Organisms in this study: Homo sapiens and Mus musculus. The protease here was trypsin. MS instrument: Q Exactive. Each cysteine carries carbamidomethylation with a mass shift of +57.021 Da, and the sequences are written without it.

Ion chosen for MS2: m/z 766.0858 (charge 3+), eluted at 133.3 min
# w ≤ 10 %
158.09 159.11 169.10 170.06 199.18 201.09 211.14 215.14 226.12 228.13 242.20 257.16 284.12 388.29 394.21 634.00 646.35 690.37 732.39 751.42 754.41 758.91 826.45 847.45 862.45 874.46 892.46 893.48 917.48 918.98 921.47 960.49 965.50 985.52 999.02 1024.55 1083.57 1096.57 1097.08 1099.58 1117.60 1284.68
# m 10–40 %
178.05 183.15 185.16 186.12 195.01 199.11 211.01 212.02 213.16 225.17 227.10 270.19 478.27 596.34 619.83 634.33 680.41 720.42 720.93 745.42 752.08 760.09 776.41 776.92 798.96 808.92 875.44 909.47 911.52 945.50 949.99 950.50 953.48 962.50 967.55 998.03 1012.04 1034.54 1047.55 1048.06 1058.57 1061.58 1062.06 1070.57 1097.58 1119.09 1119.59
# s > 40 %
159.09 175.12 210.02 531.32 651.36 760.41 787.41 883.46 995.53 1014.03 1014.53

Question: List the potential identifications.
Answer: RIPLAEWESRIAEVDASVVR, probability 99%

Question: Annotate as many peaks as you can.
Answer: 158.09 [y1-NH3] | 159.09 [imm(W)] | 175.12 [y1] | 183.15 [internal IP-CO] | 201.09 [internal AE] | 211.14 [internal IP] | 242.20 [a2] | 257.16 [y2-NH3] | 270.19 [b2] | 531.32 [y5] | 619.83 [b10(2+)] | 646.35 [y6] | 651.36 [y12(2+)] | 680.41 [b6] | 745.42 [y7] | 760.09 [p-H2O(3+)] | 760.41 [p-NH3(3+)] | 776.41 [b13(2+)] | 776.92 [b13(2+) 13C] | 808.92 [y14(2+)] | 874.46 [y8] | 883.46 [b15(2+)] | 918.98 [b16(2+)] | 945.50 [y9] | 953.48 [b17-H2O(2+)] | 962.50 [b17(2+)] | 965.50 [y17(2+)] | 995.53 [b8] | 1012.04 [b18(2+)] | 1014.03 [y18(2+)] | 1014.53 [y18(2+) 13C] | 1061.58 [b19(2+)] | 1062.06 [y19-NH3(2+)] | 1070.57 [y19(2+)] | 1284.68 [y12-NH3]

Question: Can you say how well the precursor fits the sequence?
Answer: Error in ppm: +0.9 (calculated m/z 766.0851).